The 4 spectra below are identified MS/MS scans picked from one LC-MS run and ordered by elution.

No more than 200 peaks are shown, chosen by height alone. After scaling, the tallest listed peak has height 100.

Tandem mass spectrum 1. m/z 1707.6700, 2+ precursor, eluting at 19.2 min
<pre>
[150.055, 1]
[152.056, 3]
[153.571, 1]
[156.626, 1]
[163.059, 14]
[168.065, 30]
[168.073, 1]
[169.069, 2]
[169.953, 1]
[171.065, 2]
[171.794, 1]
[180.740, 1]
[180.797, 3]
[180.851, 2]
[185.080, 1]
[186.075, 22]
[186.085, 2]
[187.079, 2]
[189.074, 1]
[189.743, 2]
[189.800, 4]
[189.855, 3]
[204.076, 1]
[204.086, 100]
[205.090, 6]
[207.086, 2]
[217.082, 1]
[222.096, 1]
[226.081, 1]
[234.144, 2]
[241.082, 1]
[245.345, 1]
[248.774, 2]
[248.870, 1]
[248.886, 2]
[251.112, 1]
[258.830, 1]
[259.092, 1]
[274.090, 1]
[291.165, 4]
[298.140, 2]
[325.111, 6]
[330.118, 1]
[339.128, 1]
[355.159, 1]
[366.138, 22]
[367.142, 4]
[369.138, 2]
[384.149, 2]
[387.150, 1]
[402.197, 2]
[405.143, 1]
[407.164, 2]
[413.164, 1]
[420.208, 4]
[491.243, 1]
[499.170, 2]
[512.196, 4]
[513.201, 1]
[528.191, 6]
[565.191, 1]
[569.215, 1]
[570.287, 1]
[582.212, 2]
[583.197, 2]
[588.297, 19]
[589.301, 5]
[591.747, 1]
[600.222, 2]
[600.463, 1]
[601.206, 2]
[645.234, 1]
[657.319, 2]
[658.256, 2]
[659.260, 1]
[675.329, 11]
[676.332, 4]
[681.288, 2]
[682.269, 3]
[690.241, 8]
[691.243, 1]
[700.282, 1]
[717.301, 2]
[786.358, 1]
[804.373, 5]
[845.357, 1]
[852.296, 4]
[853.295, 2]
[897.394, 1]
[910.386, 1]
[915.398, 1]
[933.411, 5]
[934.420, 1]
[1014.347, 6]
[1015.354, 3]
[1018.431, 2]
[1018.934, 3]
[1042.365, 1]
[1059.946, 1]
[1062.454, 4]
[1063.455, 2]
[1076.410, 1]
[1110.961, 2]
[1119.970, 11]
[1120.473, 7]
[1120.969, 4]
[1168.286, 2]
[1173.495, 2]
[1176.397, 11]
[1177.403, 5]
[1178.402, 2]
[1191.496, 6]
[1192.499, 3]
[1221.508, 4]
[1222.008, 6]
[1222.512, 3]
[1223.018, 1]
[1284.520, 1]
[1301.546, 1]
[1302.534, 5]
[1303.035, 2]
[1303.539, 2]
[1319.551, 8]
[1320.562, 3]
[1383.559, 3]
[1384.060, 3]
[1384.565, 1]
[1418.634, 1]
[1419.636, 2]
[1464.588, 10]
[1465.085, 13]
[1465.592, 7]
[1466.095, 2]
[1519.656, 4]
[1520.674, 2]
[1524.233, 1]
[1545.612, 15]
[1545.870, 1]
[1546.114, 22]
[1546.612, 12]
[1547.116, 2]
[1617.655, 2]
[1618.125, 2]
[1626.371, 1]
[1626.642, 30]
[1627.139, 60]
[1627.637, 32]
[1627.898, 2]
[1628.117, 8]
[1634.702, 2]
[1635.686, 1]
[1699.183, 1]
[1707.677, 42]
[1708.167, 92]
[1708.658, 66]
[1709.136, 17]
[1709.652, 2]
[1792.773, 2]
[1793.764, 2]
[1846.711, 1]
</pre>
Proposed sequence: ENGTDTVQEEEESPAEGSK plus an N-glycan near 1378 Da; its composition is open (0.90)
Annotated peaks:
* 204.086 = oxonium HexNAc
* 168.065 = oxonium HexNAc-2H2O
* 186.075 = oxonium HexNAc-H2O
* 366.138 = oxonium HexHexNAc
* 588.297 = y6
* 1545.612 = b14
* 1465.085 = Y5^2+ M+1
* 1546.612 = b14 M+1
* 1119.970 = Y1^2+
* 675.329 = y7
* 1464.588 = Y5^2+
* 1319.551 = y12
* 1465.592 = Y5^2+ M+2
* 1120.473 = Y1^2+ M+1
* 528.191 = oxonium Hex2HexNAc
* 205.090 = oxonium HexNAc M+1
* 1222.008 = Y2^2+ M+1
* 1191.496 = y11
* 1302.534 = y12-17
* 589.301 = y6 M+1
* 933.411 = y9
* 804.373 = y8
* 1062.454 = y10
* 1221.508 = Y2^2+
* 291.165 = y3
* 676.332 = y7 M+1
* 1519.656 = y14
* 1120.969 = Y1^2+ M+2
* 420.208 = y4
* 367.142 = oxonium HexHexNAc M+1
* 1222.512 = Y2^2+ M+2
* 1384.060 = Y4^2+ M+1
* 1320.562 = y12 M+1
* 1383.559 = Y4^2+
* 1018.934 = Y0^2+ M+1
* 1192.499 = y11 M+1
* 298.140 = internal PAE
* 1063.455 = y10 M+1
* 1466.095 = Y5^2+ M+3
* 1792.773 = y17
* 1018.431 = Y0^2+
* 1419.636 = y13 M+1
* 169.069 = oxonium HexNAc-2H2O M+1
* 369.138 = internal QEE-18
* 600.222 = b6-18
* 1303.539 = y12-17 M+1
* 187.079 = oxonium HexNAc-H2O M+1
* 402.197 = y4-18
* 601.206 = b6-17
* 1617.655 = y15-17
* 234.144 = y2
* 1634.702 = y15
* 717.301 = b7
* 384.149 = b4-18
* 499.170 = b5-18
* 1173.495 = y11-18
* 1793.764 = y17 M+1
* 657.319 = y7-18
* 491.243 = y5
* 355.159 = internal PAEG
* 1301.546 = y12-18
* 1418.634 = y13
* 570.287 = y6-18
* 241.082 = internal EE-18
* 387.150 = internal QEE
* 700.282 = b7-17
* 259.092 = internal EE
* 845.357 = b8
* 1384.565 = Y4^2+ M+2
* 217.082 = internal TD
* 786.358 = y8-18
* 1223.018 = Y2^2+ M+3
* 934.420 = y9 M+1

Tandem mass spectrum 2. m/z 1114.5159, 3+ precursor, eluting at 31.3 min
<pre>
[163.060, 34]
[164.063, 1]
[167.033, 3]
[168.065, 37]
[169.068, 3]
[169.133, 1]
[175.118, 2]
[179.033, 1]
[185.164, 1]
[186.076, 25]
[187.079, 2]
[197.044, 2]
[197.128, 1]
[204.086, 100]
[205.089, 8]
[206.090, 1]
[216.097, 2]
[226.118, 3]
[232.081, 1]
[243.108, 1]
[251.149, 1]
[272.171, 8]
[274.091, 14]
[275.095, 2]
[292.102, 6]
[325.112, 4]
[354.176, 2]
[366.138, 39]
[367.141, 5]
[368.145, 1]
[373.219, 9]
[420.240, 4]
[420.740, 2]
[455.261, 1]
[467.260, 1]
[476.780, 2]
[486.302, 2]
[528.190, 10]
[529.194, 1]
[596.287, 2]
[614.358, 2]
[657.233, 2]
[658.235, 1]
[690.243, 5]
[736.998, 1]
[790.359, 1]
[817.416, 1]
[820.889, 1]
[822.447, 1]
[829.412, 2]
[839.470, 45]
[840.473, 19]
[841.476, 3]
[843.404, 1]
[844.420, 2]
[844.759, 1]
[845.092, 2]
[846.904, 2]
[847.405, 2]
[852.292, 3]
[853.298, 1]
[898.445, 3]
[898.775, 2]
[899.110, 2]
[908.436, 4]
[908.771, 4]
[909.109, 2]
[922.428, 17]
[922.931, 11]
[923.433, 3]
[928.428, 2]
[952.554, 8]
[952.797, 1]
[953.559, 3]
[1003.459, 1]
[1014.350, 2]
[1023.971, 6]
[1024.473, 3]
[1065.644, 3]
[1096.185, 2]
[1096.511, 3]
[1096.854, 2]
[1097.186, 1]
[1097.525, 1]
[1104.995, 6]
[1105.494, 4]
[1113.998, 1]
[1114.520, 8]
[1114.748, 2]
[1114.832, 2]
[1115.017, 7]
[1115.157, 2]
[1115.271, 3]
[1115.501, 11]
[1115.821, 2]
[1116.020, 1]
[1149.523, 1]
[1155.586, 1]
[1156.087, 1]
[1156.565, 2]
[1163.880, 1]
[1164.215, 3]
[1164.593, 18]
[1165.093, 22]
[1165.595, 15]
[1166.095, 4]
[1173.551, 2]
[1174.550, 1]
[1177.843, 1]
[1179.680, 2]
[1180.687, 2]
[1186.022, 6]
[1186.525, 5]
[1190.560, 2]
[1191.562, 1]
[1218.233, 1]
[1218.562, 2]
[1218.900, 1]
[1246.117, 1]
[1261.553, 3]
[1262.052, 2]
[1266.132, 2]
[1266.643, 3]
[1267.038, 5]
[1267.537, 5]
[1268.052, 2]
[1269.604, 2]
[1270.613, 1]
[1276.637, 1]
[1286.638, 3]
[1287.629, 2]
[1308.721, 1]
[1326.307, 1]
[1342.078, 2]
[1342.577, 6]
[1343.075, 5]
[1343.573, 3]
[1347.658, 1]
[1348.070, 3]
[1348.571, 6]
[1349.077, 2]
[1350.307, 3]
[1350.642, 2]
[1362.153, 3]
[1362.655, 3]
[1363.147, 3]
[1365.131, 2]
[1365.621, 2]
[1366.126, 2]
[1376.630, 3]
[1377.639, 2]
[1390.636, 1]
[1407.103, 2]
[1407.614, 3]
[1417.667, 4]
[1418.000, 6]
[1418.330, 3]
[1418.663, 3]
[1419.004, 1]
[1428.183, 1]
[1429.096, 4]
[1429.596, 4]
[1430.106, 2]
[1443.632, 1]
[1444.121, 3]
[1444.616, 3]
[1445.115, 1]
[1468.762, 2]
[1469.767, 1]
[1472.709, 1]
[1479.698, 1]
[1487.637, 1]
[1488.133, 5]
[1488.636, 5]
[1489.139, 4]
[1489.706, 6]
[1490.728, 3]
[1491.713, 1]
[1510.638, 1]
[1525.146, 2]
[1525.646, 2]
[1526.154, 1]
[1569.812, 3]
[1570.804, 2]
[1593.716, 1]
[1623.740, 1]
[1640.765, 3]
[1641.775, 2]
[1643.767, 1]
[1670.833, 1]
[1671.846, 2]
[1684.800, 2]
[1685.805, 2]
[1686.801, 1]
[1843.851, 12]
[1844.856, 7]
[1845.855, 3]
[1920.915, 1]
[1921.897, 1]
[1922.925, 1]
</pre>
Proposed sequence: VINQTTC[Carbamidomethyl]ENLLPQQITPR carrying about 1216 Da of N-glycan of unsettled composition (0.90)
Annotated peaks:
* 204.086 = oxonium HexNAc
* 839.470 = y7
* 366.138 = oxonium HexHexNAc
* 168.065 = oxonium HexNAc-2H2O
* 186.076 = oxonium HexNAc-H2O
* 1165.093 = Y1^2+ M+1
* 840.473 = y7 M+1
* 1164.593 = Y1^2+
* 1165.595 = Y1^2+ M+2
* 528.190 = oxonium Hex2HexNAc
* 373.219 = y3
* 952.554 = y8
* 272.171 = y2
* 205.089 = oxonium HexNAc M+1
* 367.141 = oxonium HexHexNAc M+1
* 1166.095 = Y1^2+ M+3
* 420.240 = y7^2+
* 1286.638 = b11
* 1266.643 = Y2^2+ M+1
* 1569.812 = y13
* 953.559 = y8 M+1
* 841.476 = y7 M+2
* 169.068 = oxonium HexNAc-2H2O M+1
* 898.445 = Y3^3+
* 1065.644 = y9
* 226.118 = internal PQ
* 844.420 = Y2^3+
* 898.775 = Y3^3+ M+1
* 1179.680 = y10
* 187.079 = oxonium HexNAc-H2O M+1
* 1468.762 = y12
* 175.118 = y1
* 1266.132 = Y2^2+
* 1180.687 = y10 M+1
* 354.176 = internal PQQ
* 1269.604 = b11-17
* 1173.551 = b10
* 899.110 = Y3^3+ M+2
* 845.092 = Y2^3+ M+2
* 614.358 = y5
* 476.780 = y8^2+
* 1570.804 = y13 M+1
* 1671.846 = y14 M+1
* 486.302 = y4
* 420.740 = y7^2+ M+1
* 844.759 = Y2^3+ M+1
* 529.194 = oxonium Hex2HexNAc M+1
* 467.260 = internal LPQQ
* 1308.721 = y11
* 1469.767 = y12 M+1
* 243.108 = internal NQ
* 1270.613 = b11-17 M+1
* 1670.833 = y14
* 368.145 = oxonium HexHexNAc M+2
* 1174.550 = b10 M+1
* 206.090 = oxonium HexNAc M+2

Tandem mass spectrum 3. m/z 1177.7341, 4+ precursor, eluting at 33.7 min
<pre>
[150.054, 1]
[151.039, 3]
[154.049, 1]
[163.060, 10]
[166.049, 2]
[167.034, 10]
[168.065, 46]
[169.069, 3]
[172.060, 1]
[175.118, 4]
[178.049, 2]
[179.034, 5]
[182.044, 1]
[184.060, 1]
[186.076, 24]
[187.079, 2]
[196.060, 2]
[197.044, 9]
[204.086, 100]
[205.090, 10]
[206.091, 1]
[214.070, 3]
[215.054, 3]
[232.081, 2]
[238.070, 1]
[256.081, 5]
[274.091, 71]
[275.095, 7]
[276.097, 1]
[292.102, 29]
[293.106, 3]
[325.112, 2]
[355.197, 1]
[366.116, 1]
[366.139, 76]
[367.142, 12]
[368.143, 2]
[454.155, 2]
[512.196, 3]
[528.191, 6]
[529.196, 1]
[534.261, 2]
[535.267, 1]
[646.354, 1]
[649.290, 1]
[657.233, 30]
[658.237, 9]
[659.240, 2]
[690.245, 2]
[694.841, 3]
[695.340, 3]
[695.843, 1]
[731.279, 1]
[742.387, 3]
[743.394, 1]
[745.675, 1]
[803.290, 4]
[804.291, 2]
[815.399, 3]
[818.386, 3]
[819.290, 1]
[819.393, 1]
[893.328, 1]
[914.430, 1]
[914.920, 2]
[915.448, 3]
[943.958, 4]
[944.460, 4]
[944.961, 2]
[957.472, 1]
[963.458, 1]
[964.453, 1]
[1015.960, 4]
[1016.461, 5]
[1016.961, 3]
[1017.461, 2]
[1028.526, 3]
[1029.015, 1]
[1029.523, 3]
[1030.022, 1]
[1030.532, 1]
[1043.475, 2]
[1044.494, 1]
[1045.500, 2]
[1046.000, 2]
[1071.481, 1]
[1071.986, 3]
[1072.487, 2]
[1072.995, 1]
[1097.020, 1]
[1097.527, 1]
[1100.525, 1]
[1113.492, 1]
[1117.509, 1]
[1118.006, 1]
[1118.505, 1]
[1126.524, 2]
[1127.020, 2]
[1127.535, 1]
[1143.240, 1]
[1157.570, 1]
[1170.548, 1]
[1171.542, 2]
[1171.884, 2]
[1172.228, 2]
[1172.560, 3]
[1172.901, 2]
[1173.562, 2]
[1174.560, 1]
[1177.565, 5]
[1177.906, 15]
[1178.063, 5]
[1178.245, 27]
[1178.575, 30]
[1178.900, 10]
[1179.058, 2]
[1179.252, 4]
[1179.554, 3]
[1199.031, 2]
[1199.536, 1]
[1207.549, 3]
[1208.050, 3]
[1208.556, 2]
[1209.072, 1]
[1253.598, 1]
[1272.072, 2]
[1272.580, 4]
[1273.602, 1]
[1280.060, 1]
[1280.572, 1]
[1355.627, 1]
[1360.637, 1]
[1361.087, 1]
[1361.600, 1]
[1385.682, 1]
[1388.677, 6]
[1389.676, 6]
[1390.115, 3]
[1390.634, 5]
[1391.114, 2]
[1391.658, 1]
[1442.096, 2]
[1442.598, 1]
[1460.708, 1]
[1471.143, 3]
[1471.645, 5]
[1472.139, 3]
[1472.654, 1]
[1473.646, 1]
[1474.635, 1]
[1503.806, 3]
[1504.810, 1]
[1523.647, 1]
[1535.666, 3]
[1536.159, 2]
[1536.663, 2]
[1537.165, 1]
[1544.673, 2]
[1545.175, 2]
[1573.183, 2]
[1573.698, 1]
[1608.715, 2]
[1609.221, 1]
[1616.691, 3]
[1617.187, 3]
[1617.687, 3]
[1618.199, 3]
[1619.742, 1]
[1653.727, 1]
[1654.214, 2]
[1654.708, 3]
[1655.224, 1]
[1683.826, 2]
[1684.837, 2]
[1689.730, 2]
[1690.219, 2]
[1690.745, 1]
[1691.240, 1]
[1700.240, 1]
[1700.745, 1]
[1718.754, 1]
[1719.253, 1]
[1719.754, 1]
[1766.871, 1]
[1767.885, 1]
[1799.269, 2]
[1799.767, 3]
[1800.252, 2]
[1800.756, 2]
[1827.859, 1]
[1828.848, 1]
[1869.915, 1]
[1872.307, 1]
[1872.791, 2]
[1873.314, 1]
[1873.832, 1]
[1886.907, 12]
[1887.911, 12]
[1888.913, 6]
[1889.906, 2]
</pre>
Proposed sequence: LANLTQGEDQYYLR carrying about 3024 Da of N-glycan of unsettled composition (0.90)
Annotated peaks:
* 204.086 = oxonium HexNAc
* 366.139 = oxonium HexHexNAc
* 274.091 = oxonium NeuAc-H2O
* 168.065 = oxonium HexNAc-2H2O
* 657.233 = oxonium HexHexNAcNeuAc
* 292.102 = oxonium NeuAc
* 186.076 = oxonium HexNAc-H2O
* 1887.911 = Y1 M+1
* 1886.907 = Y1
* 367.142 = oxonium HexHexNAc M+1
* 205.090 = oxonium HexNAc M+1
* 658.237 = oxonium HexHexNAcNeuAc M+1
* 275.095 = oxonium NeuAc-H2O M+1
* 1888.913 = Y1 M+2
* 528.191 = oxonium Hex2HexNAc
* 175.118 = y1
* 944.460 = Y1^2+ M+1
* 1272.580 = y10
* 943.958 = Y1^2+
* 169.069 = oxonium HexNAc-2H2O M+1
* 512.196 = oxonium HexHexNAcFuc
* 1208.050 = Y4^2+ M+1
* 293.106 = oxonium NeuAc M+1
* 1207.549 = Y4^2+
* 742.387 = y5
* 1171.542 = y9
* 1889.906 = Y1 M+3
* 368.143 = oxonium HexHexNAc M+2
* 659.240 = oxonium HexHexNAcNeuAc M+2
* 1208.556 = Y4^2+ M+2
* 1126.524 = Y3^2+
* 187.079 = oxonium HexNAc-H2O M+1
* 1127.020 = Y3^2+ M+1
* 1684.837 = Y0 M+1
* 1045.500 = Y2^2+
* 1683.826 = Y0
* 1043.475 = y8
* 944.961 = Y1^2+ M+2
* 1046.000 = Y2^2+ M+1
* 529.196 = oxonium Hex2HexNAc M+1
* 1385.682 = y11
* 276.097 = oxonium NeuAc-H2O M+2
* 206.091 = oxonium HexNAc M+2
* 743.394 = y5 M+1

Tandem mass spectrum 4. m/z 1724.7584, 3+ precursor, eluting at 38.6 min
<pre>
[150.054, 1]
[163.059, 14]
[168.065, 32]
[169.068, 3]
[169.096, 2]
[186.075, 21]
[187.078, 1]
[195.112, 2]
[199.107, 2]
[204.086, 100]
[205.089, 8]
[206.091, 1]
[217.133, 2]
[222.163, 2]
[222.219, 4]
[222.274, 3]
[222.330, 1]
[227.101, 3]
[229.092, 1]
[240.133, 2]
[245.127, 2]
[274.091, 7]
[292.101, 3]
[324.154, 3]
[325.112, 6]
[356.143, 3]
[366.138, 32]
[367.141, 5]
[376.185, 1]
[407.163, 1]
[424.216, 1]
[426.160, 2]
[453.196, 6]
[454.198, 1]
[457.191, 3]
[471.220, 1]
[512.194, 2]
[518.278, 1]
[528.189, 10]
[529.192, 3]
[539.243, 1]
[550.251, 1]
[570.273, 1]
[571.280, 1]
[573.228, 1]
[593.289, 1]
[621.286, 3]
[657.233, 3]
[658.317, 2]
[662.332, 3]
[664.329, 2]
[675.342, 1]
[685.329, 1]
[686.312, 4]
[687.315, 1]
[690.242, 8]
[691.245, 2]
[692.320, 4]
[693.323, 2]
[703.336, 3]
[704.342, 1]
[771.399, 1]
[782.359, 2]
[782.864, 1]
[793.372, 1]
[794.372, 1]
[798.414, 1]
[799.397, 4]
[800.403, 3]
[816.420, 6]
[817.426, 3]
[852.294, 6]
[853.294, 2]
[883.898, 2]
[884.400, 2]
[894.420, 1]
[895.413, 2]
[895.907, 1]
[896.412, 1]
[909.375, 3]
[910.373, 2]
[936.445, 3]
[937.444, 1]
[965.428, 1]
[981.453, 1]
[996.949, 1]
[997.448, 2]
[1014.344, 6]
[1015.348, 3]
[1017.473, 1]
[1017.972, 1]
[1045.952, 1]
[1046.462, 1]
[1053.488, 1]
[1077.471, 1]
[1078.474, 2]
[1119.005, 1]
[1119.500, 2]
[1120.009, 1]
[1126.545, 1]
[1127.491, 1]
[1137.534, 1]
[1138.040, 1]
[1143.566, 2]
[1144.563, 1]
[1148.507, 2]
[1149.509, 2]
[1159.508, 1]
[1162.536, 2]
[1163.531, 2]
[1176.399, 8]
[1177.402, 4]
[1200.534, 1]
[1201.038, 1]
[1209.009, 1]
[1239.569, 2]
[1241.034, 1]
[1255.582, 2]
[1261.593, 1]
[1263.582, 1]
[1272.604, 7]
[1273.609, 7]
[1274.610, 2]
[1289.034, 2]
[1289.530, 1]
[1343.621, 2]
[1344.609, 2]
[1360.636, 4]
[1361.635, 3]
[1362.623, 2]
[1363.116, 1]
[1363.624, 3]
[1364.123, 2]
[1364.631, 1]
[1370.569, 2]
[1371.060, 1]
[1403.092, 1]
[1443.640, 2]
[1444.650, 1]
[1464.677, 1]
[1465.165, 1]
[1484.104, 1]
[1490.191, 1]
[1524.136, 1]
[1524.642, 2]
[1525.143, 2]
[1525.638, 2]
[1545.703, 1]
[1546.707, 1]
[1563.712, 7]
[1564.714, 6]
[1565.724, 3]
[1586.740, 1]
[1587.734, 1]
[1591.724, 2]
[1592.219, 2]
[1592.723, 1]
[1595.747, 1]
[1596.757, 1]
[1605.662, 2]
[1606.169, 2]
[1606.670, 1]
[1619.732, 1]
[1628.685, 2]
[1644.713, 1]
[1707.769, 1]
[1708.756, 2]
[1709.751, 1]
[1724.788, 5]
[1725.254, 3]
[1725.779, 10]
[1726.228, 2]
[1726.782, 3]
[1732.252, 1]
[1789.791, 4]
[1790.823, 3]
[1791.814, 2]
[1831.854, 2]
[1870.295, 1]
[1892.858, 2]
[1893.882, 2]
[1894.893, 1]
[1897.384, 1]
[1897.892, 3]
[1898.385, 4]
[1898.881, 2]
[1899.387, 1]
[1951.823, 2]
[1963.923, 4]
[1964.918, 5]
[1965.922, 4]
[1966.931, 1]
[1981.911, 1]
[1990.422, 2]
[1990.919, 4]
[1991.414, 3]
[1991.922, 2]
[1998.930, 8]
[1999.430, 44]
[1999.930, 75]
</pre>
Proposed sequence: FLDNGGVLPTEEPPEEPAAPFPEPPANSTMGSKEEL, glycosylated (about 1378 Da of glycan, composition uncertain) (0.90)
Annotated peaks:
* 204.086 = oxonium HexNAc
* 366.138 = oxonium HexHexNAc
* 168.065 = oxonium HexNAc-2H2O
* 186.075 = oxonium HexNAc-H2O
* 528.189 = oxonium Hex2HexNAc
* 1998.930 = Y1^2+
* 205.089 = oxonium HexNAc M+1
* 1272.604 = b12
* 1273.609 = b12 M+1
* 816.420 = b8
* 453.196 = internal EEPP
* 1964.918 = b19 M+1
* 367.141 = oxonium HexHexNAc M+1
* 799.397 = b8-17
* 1360.636 = y13
* 686.312 = b7-17
* 1898.385 = Y0^2+ M+2
* 1963.923 = b19
* 1965.922 = b19 M+2
* 1897.892 = Y0^2+ M+1
* 1361.635 = y13 M+1
* 227.101 = internal EP
* 324.154 = internal EPP
* 662.332 = y6
* 703.336 = b7
* 529.192 = oxonium Hex2HexNAc M+1
* 800.403 = b8-17 M+1
* 621.286 = internal PPEEPA
* 169.068 = oxonium HexNAc-2H2O M+1
* 817.426 = b8 M+1
* 457.191 = internal PTEE
* 356.143 = internal EEP
* 1274.610 = b12 M+2
* 245.127 = internal PF
* 1255.582 = b12-17
* 1898.881 = Y0^2+ M+3
* 217.133 = internal PF-28
* 1078.474 = y10-17
* 1343.621 = y13-17
* 1148.507 = y11-18
* 199.107 = internal PT
* 1892.858 = b18
* 240.133 = internal PAA
* 1143.566 = b11
* 1831.854 = b35^2+
* 1149.509 = y11-18 M+1
* 195.112 = internal PP
* 169.096 = internal PA
* 685.329 = b7-18
* 687.315 = b7-17 M+1
* 704.342 = b7 M+1
* 187.078 = oxonium HexNAc-H2O M+1
* 1586.740 = y15
* 454.198 = internal EEPP M+1
* 471.220 = internal PFPE
* 539.243 = y10-18^2+
* 1587.734 = y15 M+1
* 981.453 = y9
* 229.092 = internal NGG
* 518.278 = y4
* 1897.384 = Y0^2+
* 798.414 = b8-18
* 1263.582 = y12
* 1707.769 = b16-17
* 675.342 = a7
* 550.251 = internal PPEEP
* 206.091 = oxonium HexNAc M+2
* 1144.563 = b11 M+1
* 1966.931 = b19 M+3

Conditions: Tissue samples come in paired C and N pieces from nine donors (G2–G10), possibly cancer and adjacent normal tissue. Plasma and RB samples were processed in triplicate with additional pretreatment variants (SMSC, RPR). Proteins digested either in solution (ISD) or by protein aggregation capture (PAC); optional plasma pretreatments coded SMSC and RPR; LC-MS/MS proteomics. For digestion, trypsin was used. Fragmentation: HCD.